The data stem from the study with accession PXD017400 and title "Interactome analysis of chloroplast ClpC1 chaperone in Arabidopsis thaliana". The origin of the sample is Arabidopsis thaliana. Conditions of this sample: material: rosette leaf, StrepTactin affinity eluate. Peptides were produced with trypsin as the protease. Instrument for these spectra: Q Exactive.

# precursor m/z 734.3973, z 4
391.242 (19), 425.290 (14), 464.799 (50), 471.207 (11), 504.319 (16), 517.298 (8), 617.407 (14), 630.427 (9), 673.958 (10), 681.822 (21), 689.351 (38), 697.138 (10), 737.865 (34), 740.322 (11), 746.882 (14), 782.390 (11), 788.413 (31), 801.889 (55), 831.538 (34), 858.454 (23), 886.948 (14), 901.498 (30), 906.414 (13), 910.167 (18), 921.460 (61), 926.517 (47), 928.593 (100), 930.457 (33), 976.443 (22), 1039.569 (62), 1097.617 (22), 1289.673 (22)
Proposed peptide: ADGEQKEFAKQELQLGSFPTILLFPK, probable
Molecular formula: C136H212N32O40
Monoisotopic mass: 2933.5539 Da
Cleavages seen: 10 of 25
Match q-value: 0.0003
Precursor neutral mass: 2933.560 Da
Annotation:
391.242 (19) = y_3, 425.290 (14) = unknown, 464.799 (50) = y_8++, 471.207 (11) = unknown, 504.319 (16) = y_4, 517.298 (8) = unknown, 617.407 (14) = y_5, 630.427 (9) = unknown, 673.958 (10) = unknown, 681.822 (21) = unknown, 689.351 (38) = unknown, 697.138 (10) = unknown, 737.865 (34) = b_13++, 740.322 (11) = b_7-H2O, 746.882 (14) = unknown, 782.390 (11) = unknown, 788.413 (31) = unknown, 801.889 (55) = b_14++, 831.538 (34) = y_7, 858.454 (23) = unknown, 886.948 (14) = b_16++, 901.498 (30) = unknown, 906.414 (13) = unknown, 910.167 (18) = unknown, 921.460 (61) = b_17-H2O++, 926.517 (47) = unknown, 928.593 (100) = y_8, 930.457 (33) = b_17++, 976.443 (22) = b_9, 1039.569 (62) = unknown, 1097.617 (22) = unknown, 1289.673 (22) = unknown